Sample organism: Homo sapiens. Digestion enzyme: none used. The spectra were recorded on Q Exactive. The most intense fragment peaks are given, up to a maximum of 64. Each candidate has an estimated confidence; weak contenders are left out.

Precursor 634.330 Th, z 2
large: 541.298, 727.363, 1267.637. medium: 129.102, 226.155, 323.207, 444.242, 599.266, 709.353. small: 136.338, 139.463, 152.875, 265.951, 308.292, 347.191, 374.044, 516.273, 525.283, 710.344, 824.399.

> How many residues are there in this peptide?
Length: 11 residues.

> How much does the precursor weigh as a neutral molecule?
1266.645 Da, i.e. (m/z − 1.00728) × 2.

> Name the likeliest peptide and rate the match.
KPKEEDPPKAE
Certainty: confident

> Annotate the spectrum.
347.191 [y3]; 444.242 [y4]; 541.298 [y5]; 226.155 [b2]; 727.363 [b6]; 824.399 [b7]; 525.283 [b9++]; 709.353 [b6-H2O]; 710.344 [b6-NH3]; 516.273 [b9-H2O++]; 323.207 [internal-PPK]; 599.266 [internal-PKEED]